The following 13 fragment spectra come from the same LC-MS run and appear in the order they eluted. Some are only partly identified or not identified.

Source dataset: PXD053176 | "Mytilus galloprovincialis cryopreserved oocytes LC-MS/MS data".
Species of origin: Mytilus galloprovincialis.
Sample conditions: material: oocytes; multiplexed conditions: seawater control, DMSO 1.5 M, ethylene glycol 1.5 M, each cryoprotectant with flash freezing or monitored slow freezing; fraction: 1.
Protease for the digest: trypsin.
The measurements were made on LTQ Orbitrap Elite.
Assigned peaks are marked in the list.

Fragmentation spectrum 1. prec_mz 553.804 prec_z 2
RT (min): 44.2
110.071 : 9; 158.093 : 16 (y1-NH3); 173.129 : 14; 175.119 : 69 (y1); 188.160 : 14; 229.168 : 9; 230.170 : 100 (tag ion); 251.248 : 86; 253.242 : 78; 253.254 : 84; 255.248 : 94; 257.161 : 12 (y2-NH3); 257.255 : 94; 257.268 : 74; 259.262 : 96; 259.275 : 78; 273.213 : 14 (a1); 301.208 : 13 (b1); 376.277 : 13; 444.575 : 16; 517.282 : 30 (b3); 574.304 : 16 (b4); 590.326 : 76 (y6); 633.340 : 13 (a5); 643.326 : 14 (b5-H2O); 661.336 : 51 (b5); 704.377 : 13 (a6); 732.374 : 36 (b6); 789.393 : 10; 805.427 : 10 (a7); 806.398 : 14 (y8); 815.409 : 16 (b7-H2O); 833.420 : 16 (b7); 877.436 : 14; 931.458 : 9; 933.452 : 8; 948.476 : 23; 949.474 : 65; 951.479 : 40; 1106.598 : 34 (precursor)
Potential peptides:
  (tmt)-ATDGSATVR (high, 99%)
PTMs: a TMT 6/10/11-plex tag on the N-terminus; Bonds covered: 7 of 8; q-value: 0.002

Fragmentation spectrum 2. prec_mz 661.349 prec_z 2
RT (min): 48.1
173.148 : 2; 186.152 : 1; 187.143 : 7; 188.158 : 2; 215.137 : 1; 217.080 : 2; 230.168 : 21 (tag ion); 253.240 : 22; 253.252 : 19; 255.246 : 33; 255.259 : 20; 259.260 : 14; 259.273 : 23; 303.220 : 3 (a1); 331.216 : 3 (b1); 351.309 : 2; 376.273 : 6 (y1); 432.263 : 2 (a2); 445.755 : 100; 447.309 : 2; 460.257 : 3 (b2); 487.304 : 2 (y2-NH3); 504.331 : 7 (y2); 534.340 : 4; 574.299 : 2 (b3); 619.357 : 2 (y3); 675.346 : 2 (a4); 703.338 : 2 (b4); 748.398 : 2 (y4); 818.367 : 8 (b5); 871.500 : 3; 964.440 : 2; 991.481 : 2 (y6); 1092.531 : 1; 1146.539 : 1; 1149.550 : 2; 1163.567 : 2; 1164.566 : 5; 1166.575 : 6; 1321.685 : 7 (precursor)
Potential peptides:
  (tmt)-TENEDQK(tmt) (fairly high, 90%)
PTMs: a TMT 6/10/11-plex tag on the N-terminus and a TMT 6/10/11-plex tag on K7; Bonds covered: 6 of 6; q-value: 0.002

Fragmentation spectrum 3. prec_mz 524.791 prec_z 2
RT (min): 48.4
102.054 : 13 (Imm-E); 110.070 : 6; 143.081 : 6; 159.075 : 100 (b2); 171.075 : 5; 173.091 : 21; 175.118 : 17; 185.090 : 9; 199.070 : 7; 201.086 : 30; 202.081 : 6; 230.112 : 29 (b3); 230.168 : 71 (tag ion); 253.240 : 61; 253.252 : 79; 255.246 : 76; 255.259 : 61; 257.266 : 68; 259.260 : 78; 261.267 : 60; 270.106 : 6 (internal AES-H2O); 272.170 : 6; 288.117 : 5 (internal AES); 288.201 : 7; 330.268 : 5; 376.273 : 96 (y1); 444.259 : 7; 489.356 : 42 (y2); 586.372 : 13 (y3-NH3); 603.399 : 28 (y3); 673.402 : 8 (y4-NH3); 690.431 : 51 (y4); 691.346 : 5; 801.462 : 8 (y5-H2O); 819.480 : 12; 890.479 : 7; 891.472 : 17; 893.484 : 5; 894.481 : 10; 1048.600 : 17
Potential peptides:
  SAAESNLK(tmt) (high, 99%)
PTMs: a TMT 6/10/11-plex tag on K8; Bonds covered: 6 of 7; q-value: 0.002

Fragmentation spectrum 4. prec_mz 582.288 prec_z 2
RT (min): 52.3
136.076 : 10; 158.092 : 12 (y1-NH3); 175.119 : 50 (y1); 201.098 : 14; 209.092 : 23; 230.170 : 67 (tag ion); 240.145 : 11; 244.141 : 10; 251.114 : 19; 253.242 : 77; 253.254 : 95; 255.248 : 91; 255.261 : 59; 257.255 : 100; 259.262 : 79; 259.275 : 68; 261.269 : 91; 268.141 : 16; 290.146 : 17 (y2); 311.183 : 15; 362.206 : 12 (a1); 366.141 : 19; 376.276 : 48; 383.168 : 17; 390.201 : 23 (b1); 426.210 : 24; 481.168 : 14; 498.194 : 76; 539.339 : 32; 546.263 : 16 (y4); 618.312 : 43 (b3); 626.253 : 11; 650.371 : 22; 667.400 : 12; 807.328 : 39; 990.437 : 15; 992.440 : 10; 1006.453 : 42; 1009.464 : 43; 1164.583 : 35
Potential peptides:
  (tmt)-C(cam)LDQQN(deam)R (medium, 70%)

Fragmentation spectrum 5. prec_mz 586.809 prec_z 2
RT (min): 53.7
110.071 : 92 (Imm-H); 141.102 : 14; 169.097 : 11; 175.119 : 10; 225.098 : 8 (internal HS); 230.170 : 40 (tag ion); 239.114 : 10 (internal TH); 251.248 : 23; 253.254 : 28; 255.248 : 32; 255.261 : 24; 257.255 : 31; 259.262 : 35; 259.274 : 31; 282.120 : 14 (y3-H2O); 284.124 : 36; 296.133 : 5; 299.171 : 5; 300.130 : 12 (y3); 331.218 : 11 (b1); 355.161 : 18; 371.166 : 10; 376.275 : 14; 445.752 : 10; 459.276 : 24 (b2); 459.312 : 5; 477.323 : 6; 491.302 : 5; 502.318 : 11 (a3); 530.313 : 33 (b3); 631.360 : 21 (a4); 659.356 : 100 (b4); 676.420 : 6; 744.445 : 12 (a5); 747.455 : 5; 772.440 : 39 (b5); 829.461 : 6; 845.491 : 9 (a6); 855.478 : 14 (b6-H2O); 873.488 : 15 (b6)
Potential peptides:
  (tmt)-TQAELTHSG (high, 99%)
PTMs: a TMT 6/10/11-plex tag on the N-terminus; Bonds covered: 6 of 8; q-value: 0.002

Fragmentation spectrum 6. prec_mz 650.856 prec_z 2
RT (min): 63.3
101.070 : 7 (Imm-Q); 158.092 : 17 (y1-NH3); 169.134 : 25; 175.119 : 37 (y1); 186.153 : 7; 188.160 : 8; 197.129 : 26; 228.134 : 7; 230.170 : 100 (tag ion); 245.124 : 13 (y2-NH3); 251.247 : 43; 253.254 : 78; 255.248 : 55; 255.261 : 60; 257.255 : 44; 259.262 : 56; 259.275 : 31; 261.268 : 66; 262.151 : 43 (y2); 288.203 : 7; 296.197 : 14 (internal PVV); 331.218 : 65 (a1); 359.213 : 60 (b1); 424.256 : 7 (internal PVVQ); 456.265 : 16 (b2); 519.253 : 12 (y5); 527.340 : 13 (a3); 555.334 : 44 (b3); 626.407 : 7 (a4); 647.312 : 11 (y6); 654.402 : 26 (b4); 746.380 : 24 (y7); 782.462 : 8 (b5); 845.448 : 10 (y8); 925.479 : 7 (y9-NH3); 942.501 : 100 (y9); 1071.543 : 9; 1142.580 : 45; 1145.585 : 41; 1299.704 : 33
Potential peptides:
  (tmt)-EPVVQGAESR (high, 99%)
PTMs: a TMT 6/10/11-plex tag on the N-terminus; Bonds covered: 7 of 9; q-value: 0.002

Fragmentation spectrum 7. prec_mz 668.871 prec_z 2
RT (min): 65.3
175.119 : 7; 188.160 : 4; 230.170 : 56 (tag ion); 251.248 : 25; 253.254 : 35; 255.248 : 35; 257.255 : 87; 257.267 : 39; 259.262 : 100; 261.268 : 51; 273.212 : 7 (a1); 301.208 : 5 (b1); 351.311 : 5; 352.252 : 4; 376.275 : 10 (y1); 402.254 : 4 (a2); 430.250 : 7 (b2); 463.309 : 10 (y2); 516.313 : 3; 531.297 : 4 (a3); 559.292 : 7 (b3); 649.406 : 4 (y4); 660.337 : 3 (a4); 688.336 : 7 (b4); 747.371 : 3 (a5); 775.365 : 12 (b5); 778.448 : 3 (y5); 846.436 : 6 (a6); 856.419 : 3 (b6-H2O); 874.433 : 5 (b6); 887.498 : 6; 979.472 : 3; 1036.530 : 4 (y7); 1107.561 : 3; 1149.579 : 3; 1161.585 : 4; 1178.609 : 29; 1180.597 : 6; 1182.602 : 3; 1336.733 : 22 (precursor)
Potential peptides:
  (tmt)-AEEESVSK(tmt) (fairly high, 90%)
PTMs: a TMT 6/10/11-plex tag on the N-terminus and a TMT 6/10/11-plex tag on K8; Bonds covered: 7 of 7; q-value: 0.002

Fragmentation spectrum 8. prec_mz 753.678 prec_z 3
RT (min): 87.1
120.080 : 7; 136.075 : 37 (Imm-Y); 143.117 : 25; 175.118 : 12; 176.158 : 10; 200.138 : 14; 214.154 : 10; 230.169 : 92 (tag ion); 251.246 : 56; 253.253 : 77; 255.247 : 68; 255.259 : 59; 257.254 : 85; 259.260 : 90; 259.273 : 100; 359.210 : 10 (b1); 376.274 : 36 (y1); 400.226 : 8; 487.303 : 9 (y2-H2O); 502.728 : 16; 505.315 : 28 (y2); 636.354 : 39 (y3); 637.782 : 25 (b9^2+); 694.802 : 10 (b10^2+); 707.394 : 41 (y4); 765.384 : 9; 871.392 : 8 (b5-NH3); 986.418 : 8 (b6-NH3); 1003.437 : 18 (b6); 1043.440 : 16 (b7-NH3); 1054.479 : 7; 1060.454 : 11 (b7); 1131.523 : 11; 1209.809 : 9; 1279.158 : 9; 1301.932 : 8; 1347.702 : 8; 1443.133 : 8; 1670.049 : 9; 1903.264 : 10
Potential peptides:
  (tmt)-ERDEEN(deam)GVDNYAMEK(tmt) as its M+1 isotope (medium, 65%)
  (tmt)-ERDEEN(deam)GVDN(deam)YAMEK(tmt) (very low, 20%)
A deamidated peptide is hard to tell from a heavier isotope of the unmodified one.

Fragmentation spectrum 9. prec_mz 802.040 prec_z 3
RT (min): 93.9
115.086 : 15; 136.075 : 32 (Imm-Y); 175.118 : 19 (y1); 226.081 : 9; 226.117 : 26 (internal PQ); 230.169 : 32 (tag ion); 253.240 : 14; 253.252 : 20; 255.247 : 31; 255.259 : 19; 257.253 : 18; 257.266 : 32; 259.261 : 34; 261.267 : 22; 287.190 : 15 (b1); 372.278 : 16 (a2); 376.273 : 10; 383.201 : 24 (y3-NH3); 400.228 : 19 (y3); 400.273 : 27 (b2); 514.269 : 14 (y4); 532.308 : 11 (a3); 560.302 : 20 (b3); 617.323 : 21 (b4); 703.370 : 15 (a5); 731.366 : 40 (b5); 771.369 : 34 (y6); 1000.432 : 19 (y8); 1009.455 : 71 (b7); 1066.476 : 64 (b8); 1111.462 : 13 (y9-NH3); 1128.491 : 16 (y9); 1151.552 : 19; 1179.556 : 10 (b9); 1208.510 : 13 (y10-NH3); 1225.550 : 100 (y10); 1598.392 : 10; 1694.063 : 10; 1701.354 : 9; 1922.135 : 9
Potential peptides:
  (tmt)-GIC(cam)GNYDGIPQNDQENPQR (high, 99%)
PTMs: a TMT 6/10/11-plex tag on the N-terminus and carbamidomethylation on C3; Bonds covered: 14 of 18; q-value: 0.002

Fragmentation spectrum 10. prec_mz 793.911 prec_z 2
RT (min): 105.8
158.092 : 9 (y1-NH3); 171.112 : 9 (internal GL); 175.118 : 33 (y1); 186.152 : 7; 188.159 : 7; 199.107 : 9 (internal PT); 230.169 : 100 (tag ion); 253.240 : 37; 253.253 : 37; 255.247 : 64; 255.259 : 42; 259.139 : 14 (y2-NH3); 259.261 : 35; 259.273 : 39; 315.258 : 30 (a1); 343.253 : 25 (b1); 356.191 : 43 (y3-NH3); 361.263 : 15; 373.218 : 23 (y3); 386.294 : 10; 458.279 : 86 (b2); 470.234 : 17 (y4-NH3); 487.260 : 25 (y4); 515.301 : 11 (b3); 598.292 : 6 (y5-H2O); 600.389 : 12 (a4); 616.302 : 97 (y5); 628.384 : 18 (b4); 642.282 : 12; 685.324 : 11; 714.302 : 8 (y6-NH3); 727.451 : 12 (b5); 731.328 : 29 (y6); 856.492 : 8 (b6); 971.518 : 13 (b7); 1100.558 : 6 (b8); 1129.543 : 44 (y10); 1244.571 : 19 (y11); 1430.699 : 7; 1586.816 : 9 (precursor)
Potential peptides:
  (tmt)-LN(deam)GLVEN(deam)ENPTR (high, 99%)
PTMs: a TMT 6/10/11-plex tag on the N-terminus, deamidation on N2 and deamidation on N7; Bonds covered: 10 of 11; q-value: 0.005

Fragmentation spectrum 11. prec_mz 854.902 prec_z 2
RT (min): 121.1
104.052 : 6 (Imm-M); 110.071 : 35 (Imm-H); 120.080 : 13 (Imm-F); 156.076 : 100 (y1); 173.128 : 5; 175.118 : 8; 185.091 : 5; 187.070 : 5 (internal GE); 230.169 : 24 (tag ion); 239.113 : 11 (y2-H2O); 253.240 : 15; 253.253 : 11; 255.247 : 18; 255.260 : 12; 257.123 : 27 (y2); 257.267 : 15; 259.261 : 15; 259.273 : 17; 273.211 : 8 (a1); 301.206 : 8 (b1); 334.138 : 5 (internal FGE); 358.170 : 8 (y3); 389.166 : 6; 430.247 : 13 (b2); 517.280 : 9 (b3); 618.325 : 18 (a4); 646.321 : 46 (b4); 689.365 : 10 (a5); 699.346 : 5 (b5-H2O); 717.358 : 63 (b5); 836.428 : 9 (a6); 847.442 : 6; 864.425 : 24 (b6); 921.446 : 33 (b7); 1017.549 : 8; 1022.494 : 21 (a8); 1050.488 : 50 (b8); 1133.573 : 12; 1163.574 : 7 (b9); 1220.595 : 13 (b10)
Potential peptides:
  (tmt)-AESEAFGELGMTTH (high, 99%)
PTMs: a TMT 6/10/11-plex tag on the N-terminus; Bonds covered: 13 of 13; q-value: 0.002

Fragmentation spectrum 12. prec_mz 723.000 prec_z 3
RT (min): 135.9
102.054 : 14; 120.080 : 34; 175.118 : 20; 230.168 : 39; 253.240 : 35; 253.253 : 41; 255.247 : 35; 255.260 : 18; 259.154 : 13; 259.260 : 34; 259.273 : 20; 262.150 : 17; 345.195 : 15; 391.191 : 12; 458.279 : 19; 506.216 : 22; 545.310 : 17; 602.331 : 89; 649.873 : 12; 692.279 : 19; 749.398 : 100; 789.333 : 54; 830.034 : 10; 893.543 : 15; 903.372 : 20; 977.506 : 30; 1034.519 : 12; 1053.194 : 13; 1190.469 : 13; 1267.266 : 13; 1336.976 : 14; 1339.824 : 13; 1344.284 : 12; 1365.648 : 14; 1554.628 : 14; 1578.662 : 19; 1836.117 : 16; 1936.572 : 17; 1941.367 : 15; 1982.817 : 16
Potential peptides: unassigned

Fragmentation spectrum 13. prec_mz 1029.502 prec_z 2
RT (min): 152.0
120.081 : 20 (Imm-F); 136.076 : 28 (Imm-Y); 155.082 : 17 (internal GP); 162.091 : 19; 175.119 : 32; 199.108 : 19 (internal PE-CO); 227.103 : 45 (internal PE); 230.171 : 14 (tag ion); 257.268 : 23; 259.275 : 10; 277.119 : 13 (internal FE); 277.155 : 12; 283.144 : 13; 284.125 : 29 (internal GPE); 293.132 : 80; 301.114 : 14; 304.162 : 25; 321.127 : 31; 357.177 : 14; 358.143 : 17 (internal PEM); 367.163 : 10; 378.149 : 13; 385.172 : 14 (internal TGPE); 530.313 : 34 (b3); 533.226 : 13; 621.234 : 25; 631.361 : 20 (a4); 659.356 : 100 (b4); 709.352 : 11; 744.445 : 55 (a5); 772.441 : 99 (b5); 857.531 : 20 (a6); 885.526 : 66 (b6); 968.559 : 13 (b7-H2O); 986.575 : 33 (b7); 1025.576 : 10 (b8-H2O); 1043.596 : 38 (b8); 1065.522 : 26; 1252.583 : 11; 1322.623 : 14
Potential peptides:
  K(tmt)GDEIITGPEMYFEAE (medium, 80%)